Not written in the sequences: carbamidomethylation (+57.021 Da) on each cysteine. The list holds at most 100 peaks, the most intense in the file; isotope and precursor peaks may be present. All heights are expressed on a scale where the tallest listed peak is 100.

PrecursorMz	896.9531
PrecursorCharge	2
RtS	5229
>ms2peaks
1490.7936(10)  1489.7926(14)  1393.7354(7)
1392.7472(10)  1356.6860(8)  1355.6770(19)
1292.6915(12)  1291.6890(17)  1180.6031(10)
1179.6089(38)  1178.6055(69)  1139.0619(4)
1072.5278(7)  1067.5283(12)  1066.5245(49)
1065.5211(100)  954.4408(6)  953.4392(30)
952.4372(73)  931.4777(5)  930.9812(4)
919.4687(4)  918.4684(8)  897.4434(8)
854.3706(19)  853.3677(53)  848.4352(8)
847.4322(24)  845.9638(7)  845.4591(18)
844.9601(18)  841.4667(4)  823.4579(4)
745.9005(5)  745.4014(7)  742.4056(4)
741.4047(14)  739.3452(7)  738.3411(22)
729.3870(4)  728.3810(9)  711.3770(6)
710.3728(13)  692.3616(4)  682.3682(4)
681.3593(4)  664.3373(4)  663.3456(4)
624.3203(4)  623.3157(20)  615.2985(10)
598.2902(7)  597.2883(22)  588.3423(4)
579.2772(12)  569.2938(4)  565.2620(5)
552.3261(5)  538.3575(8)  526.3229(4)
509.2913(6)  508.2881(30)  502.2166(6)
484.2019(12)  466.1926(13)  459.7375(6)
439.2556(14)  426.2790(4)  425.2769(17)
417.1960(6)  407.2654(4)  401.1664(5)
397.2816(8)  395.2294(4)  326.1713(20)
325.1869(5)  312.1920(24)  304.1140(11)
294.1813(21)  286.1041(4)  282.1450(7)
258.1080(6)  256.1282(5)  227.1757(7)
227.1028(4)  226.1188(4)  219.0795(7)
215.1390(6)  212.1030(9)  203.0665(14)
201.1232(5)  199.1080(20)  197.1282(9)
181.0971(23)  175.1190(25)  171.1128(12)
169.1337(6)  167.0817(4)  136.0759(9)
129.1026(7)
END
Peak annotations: y1 (175.1190); y4 (508.2881); y5 (623.3157); y6 (738.3411); y7 (853.3677); y8 (952.4372); y9 (1065.5211); y10 (1178.6055); y11 (1291.6890); y12 (1392.7472); y13 (1489.7926); y13^2 (745.4014); b2 (203.0665); b3 (304.1140); b4 (401.1664); b5 (502.2166); b6 (615.2985); b7 (728.3810); b8 (841.4667); b3-H2O (286.1041); b5-H2O (484.2019); b6-H2O (597.2883); b7-H2O (710.3728); b8-H2O (823.4579); internal-TP-CO (171.1128); internal-TP-H2O (181.0971); internal-TL-H2O (197.1282); internal-TP (199.1080); internal-TL (215.1390); internal-LL (227.1757); internal-PTL-H2O (294.1813); internal-PTL (312.1920); internal-PTLL (425.2769); internal-PTLLL (538.3575); internal-PTLL isotope (426.2790); y4 isotope (509.2913); b6-H2O isotope (598.2902); y5 isotope (624.3203); b7-H2O isotope (711.3770); b7 isotope (729.3870); y6 isotope (739.3452); y13^2 isotope (745.9005); y7 isotope (854.3706); y8 isotope (953.4392); y8 2nd isotope (954.4408); y9 isotope (1066.5245); y9 2nd isotope (1067.5283); y10 isotope (1179.6089); y10 2nd isotope (1180.6031); y11 isotope (1292.6915); y13 isotope (1490.7936)
Top candidate: SDTPTLLLVDDDSFVR (0.99)
Mods: none | Formula: C78H125N19O29 | Calculated mass: 1791.8891 Da | Precursor mass error: +1.4 ppm | Backbone bonds with an ion: 12 of 15 | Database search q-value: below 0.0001 | Protein match: Response regulator (MXAN_6012, Q1CZM6) | Taxon: Myxococcus xanthus | Observed mass: 1791.892 Da

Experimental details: The sample comes from Myxococcus xanthus DK 1622. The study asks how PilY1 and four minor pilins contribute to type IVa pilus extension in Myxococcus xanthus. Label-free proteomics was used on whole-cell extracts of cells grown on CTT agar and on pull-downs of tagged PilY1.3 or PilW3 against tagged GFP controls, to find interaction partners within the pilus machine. Cells lysed in 2% SLS at 95 °C, reduced (TCEP), alkylated (iodoacetamide), acetone precipitated, trypsin digested, C18 desalted; nanoLC C18 120 min gradient on Q Exactive Plus, data-dependent MS/MS, label-free quantification (iBAQ). The sample: strain: DK1622 derivative. Cleaved with trypsin.